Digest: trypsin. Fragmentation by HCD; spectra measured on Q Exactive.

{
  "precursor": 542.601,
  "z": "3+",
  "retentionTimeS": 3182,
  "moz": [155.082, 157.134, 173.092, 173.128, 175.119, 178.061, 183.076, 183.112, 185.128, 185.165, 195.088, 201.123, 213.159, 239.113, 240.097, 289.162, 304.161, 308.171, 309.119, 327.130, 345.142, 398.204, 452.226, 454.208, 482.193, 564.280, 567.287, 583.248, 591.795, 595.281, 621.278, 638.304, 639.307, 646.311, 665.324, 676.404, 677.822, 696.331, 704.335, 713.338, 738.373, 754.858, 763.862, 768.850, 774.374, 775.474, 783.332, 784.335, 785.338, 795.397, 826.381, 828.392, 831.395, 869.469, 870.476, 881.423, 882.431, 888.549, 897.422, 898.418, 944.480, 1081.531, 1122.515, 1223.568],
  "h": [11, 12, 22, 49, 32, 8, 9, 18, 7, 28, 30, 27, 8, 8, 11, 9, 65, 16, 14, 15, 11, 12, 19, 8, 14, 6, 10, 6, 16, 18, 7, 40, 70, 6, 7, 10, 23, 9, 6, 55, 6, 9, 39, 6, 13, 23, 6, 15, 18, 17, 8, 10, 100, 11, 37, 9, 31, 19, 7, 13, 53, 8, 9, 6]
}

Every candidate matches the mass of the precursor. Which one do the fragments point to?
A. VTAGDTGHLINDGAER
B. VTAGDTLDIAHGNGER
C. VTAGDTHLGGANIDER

It is C, VTAGDTHLGGANIDER. Count the b and y ions that match: 9 for A, 8 for B and 14 for C.

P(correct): 99%
Fragment ions: 831.395 = y8+ | 304.161 = y2+ | 713.338 = y14++ | 944.480 = y9+ | 173.128 = a2+ | 763.862 = y15++ | 175.119 = y1+ | 201.123 = b2+ | 677.822 = y13++ | 173.092 = int(TA) | 183.112 = b2-H2O+ | 795.397 = b8+ | 591.795 = y11++ | 308.171 = int(HLG) | 774.374 = y7+ | 398.204 = b8++ | 345.142 = int(TAGD) | 155.082 = int(TA-H2O) | 754.858 = y15-H2O++ | 239.113 = int(TH) | 1081.531 = y10+ | 646.311 = y5+ | 704.335 = y14-H2O++